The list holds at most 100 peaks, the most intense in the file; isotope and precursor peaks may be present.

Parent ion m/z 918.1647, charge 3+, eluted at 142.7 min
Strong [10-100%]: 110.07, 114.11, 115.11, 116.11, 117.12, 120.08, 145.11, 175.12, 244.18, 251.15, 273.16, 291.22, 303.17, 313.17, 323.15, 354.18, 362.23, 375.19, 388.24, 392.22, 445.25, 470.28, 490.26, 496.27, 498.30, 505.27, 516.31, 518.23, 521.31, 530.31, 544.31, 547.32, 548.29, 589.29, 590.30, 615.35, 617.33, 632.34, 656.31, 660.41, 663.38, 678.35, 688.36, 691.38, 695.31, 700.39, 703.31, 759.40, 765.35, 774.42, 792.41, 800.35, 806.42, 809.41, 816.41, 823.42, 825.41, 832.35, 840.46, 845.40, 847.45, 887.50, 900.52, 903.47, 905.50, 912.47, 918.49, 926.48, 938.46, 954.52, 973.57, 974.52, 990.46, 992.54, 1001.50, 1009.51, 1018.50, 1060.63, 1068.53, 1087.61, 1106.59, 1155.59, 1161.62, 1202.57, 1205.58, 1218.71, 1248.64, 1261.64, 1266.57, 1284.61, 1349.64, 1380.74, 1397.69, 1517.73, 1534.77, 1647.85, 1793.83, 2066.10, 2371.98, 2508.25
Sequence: [iTRAQ4plex]-VSGGVFTLSILHLESNNPQQLAQR - 0.99
Modifications: an iTRAQ 4-plex tag on the N-terminus | Molecular formula: C118[13C]3H198N35[15N]O37 | Monoisotopic mass: 2751.4790 Da | Mass error: -2.4 ppm | Explained intensity: 51% | Source protein: Probable septum site-determining protein MinC (minC, A0A2W1KDF2) | Location: 17-40 | Precursor neutral mass: 2751.472 Da | Residues whose order the peaks leave open: S2-G3, T7-L8, P18-Q19, Q20-A22
Annotation: immonium H 110.07 | reporter 114.11 | reporter 115.11 | reporter 116.11 | reporter 117.12 | immonium F 120.08 | y(1) 175.12 | b(1) 244.18 | int LH 251.15 | y(2) 303.17 | int PQQ 354.18 | b(3) 388.24 | b(4) 445.25 | y(4)-NH3 470.28 | b(5) 544.31 | y(5) 615.35 | b(6) 691.38 | b(7)-H2O 774.42 | y(7) 840.46 | b(8)-H2O 887.50 | b(8) 905.50 | y(8) 954.52 | b(9)-H2O 974.52 | b(9) 992.54 | y(9) 1068.53 | b(10)-H2O 1087.61 | y(10) 1155.59 | b(11) 1218.71 | y(11) 1284.61 | y(12) 1397.69 | y(13)-NH3 1517.73 | y(13) 1534.77 | y(14) 1647.85

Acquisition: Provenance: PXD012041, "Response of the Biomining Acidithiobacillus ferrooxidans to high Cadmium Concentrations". Derived from Acidithiobacillus ferrooxidans ATCC 53993. Conditions of this sample: strain: ATCC 53993; material: cells; itraq mix: control (114), adapted to 100 mM CdSO4 (115), 60 min shock in 75 mM CdSO4 (116). The proteins underwent trypsin digestion. Note that the instrument was TripleTOF 5600.